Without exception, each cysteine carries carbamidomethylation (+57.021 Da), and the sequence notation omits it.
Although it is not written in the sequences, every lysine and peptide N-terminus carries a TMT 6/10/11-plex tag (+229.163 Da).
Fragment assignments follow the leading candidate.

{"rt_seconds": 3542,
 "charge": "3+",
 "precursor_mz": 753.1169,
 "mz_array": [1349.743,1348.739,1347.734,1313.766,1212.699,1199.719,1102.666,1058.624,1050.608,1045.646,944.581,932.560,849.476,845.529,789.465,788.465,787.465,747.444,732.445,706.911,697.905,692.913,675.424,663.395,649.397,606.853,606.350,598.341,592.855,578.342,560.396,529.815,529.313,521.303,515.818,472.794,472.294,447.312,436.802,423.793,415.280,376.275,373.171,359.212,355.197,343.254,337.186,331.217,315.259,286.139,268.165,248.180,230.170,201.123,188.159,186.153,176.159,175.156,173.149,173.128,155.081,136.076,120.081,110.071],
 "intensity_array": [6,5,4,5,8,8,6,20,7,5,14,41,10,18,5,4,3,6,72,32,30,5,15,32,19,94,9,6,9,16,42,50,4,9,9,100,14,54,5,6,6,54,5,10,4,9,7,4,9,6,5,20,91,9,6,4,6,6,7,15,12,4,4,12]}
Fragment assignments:
b4++ 472.794
b7++ 606.853
tag ion 230.170
y5 732.445
y1 376.275
y2 447.312
b5++ 529.815
y3 560.396
y7 932.560
b9++ 706.911
b8++ 663.395
b9-H2O++ 697.905
b5 1058.624
y6 845.529
b6++ 578.342
y4 675.424
internal IS-CO 173.128
b4 944.581
internal PG 155.081
b12++ 849.476
internal IS 201.123
b1 343.254
b5-NH3++ 521.303
a1 315.259
y10 1199.719
b7 1212.699
prec-NH3+++ 747.444
y9 1102.666
internal IGD 286.139
b3++ 415.280
b7-NH3++ 598.341
y11 1313.766
y8 1045.646
internal PGI 268.165
internal SIGD 373.171
internal PGIS 355.197
Possible identities:
  IKEDNPGISIGDIAK 98%
PTMs: only the fixed ones
Molecular formula: C92[13C]12H176N21[15N]3O30
Matched intensity: 82%
Backbone bonds with an ion: 13 of 14
From protein: High mobility group protein B2 (HMGB2, I3JI16)

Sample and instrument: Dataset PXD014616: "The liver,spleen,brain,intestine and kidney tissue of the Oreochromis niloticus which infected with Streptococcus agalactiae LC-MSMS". Derived from Oreochromis niloticus niloticus. Sample details: fraction: 10. Enzyme used for proteolysis: trypsin. Mass spectrometer: Q Exactive. Fragmentation method: HCD.